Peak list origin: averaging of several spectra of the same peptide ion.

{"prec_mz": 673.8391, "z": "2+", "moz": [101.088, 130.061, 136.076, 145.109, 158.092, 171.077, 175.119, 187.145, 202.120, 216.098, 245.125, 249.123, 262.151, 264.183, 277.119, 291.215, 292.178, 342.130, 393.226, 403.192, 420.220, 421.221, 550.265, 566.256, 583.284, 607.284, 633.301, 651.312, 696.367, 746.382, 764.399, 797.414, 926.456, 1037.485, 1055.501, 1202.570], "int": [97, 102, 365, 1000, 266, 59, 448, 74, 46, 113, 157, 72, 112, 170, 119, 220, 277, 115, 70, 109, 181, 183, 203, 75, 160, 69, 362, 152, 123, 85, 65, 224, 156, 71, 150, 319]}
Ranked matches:
- [+144.1021]-FEETLYGTSR (confidence 99%)
Modified residues: an iTRAQ 4-plex tag on the N-terminus | Backbone bonds with an ion: 8 of 9 | Protein match: Sedoheptulose-1,7-bisphosphatase, chloroplastic (At3g55800, P46283) | Residues: 374-383 | Order not shown by the fragments: G7-T8
Labelled peaks:
136.076 → immonium Y
145.109 → tag ion
158.092 → y1-17
175.119 → y1
245.125 → y2-17
262.151 → y2
264.183 → a1
292.178 → b1
393.226 → a2
403.192 → y4-17
420.220 → y4
421.221 → b2
550.265 → b3
566.256 → y5-17
583.284 → y5
633.301 → b4-18
651.312 → b4
696.367 → y6
746.382 → b5-18
764.399 → b5
797.414 → y7
926.456 → y8
1037.485 → y9-18
1055.501 → y9

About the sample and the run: Sample: Arabidopsis thaliana. The data were collected using HCD fragmentation.